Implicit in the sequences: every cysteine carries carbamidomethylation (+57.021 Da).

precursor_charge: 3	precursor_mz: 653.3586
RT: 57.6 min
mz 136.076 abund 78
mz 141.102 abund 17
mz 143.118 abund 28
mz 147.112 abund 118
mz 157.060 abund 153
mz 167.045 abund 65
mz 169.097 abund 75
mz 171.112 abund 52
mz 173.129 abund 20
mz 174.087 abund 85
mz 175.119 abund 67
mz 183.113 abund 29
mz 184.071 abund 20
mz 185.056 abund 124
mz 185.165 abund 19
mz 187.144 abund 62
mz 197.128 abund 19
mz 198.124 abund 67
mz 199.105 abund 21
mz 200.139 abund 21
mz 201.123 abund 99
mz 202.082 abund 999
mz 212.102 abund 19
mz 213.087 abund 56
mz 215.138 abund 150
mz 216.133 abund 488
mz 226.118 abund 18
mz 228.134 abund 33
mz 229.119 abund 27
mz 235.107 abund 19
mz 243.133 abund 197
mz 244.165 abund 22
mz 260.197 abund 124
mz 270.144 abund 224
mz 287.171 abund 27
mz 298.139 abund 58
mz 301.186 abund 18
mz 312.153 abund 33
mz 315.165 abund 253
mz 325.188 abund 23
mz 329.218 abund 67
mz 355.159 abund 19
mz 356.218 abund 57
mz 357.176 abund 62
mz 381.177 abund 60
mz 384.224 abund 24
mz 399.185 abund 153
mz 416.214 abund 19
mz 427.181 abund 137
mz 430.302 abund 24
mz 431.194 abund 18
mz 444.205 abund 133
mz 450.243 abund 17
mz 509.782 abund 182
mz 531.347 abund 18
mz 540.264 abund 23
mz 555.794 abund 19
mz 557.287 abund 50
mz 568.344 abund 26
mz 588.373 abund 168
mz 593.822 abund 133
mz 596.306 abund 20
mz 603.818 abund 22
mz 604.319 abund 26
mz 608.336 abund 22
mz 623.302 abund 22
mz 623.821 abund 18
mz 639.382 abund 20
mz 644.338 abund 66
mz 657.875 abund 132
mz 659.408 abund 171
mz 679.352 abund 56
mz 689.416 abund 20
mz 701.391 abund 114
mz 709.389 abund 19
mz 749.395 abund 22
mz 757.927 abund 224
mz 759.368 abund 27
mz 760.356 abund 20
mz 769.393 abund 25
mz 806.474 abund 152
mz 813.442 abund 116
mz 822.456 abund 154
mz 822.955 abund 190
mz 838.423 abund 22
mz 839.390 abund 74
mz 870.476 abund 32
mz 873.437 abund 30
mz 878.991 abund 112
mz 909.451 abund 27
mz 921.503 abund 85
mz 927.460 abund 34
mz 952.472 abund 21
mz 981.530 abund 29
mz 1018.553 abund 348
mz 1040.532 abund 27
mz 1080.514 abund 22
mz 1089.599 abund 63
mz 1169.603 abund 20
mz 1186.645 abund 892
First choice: SNLEISKPAPDFAGTAVIK
Confidence: 99%
Mods: none
Formula: C88H144N22O28
Monoisotopic mass: 1957.0520 Da
Error: +1.0 ppm
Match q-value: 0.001
Species: Nasonia vitripennis
Precursor neutral mass: 1957.054 Da
Cleavage: one end was not made by the enzyme
Order not fixed by the main ion series: S1-N2, A16-V17
Marked peaks: 147.112 -> y1+ +K; 260.197 -> y2+ +I; 430.302 -> y4+ +AV; 531.347 -> y5+ +T; 588.373 -> y6+ +G; 659.408 -> y7+ +A; 806.474 -> y8+ +F; 921.503 -> y9+ +D; 1018.553 -> y10+ +P; 509.782 -> y10++; 1089.599 -> y11+ +A; 1186.645 -> y12+ +P; 593.822 -> y12++; 657.875 -> y13++ +K; 701.391 -> y14++ +S; 757.927 -> y15++ +I; 822.456 -> y16++ +E; 878.991 -> y17++ +L; 202.082 -> b2+ +SN; 315.165 -> b3+ +L; 444.205 -> b4+ +E; 557.287 -> b5+ +I; 1169.603 -> y12-NH3+; 813.442 -> y16-H2O++; 870.476 -> y17-NH3++; 184.071 -> b2-H2O+; 185.056 -> b2-NH3+; 298.139 -> b3-NH3+; 427.181 -> b4-NH3+; 540.264 -> b5-NH3+; 174.087 -> a2+; 287.171 -> a3+; 416.214 -> a4+; 141.102 -> internal PA-CO; 143.118 -> internal AV-CO; 169.097 -> internal PA; 171.112 -> internal AV; 173.129 -> internal IS-CO; 183.113 -> internal IS-H2O; 198.124 -> internal SK-H2O; 200.139 -> internal NL-CO; 201.123 -> internal IS; 213.087 -> internal PD; 215.138 -> internal LE-CO; 216.133 -> internal SK; 228.134 -> internal NL; 243.133 -> internal LE; 329.218 -> internal ISK; 356.218 -> internal LEI; 357.176 -> internal NLE; 381.177 -> internal PAPD; 384.224 -> internal SKPA; 431.194 -> internal APDF; 822.955 -> y16++ isotope

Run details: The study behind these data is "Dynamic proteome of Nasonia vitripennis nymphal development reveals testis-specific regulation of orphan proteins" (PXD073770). The sample was taken from Nasonia vitripennis. The proteins underwent trypsin digestion. Tandem mass spectra were obtained on Q Exactive HF.